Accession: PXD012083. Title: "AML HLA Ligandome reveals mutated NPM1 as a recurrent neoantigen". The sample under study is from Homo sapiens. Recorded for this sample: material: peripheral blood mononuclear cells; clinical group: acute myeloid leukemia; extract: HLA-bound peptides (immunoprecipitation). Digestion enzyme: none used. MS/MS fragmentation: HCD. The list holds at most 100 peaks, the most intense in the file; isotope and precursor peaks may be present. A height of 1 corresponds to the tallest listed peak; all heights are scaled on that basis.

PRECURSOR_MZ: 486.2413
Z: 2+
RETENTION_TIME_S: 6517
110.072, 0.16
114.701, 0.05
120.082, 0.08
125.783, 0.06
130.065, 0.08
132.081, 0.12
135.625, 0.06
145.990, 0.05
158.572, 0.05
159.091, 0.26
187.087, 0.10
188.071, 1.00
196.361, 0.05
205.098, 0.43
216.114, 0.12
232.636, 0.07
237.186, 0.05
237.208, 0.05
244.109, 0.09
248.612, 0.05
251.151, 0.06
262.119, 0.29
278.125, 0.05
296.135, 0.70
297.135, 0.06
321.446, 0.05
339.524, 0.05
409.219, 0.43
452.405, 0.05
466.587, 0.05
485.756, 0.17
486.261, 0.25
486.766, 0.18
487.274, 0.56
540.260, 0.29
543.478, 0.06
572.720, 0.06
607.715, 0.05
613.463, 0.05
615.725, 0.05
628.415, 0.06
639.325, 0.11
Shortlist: {"SAHLMVAGW": "99%"}
Mods: none
Calculated monoisotopic mass: 970.4695 Da
Precursor mass error: -1.5 ppm
Share of listed intensity explained: 46%
Backbone bonds with an ion: 6 of 8
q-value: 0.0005
Source protein: Proteasome subunit beta type-9 (PSMB9, P28065)
Residues: 115-123
Species: Homo sapiens
Measured neutral mass: 970.468 Da
Residues the ladder does not order: S1-H3
Peak annotations: y1 205.098, y2 262.119, b3 296.135, b4 409.219, b5 540.260, b6 639.325, y1-H2O 187.087, y2-H2O 244.109, b3-H2O 278.125, internal HL 251.151, H immonium 110.072, W immonium 159.091, b3 isotope 297.135